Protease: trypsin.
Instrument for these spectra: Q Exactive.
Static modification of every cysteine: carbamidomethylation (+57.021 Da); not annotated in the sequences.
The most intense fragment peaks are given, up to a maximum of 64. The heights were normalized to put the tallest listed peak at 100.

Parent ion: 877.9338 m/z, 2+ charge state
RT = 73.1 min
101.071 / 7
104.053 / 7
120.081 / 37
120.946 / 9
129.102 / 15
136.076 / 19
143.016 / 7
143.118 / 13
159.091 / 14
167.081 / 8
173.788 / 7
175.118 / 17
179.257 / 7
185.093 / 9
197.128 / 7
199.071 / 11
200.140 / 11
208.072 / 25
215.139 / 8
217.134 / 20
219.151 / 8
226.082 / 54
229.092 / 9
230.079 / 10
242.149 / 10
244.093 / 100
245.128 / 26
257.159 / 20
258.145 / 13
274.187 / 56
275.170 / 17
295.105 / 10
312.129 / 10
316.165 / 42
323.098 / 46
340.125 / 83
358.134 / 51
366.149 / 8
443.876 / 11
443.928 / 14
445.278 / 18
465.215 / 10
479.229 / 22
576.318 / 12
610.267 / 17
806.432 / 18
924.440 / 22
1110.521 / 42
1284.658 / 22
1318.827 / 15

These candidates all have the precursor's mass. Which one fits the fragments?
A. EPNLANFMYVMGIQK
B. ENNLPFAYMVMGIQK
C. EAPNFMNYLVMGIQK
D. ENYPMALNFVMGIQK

ENNLPFAYMVMGIQK, choice B.

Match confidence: very high, 99%
Ions assigned: b2 244.093, b3-18 340.125, b2-18 226.082, b3 358.134, int PFA 316.165, immonium F 120.081, int PF 245.128, y11 1284.658, int PFAY 479.229, int PF-28 217.134, y2-18 257.159, immonium Y 136.076, y7 806.432, y4 445.278, int PFAYM 610.267, y2 275.170, y1-18 129.102, y2-17 258.145, y5 576.318, int IQ 242.149, int AYMV 465.215, int NN 229.092, int AYM 366.149, immonium Q 101.071, immonium M 104.053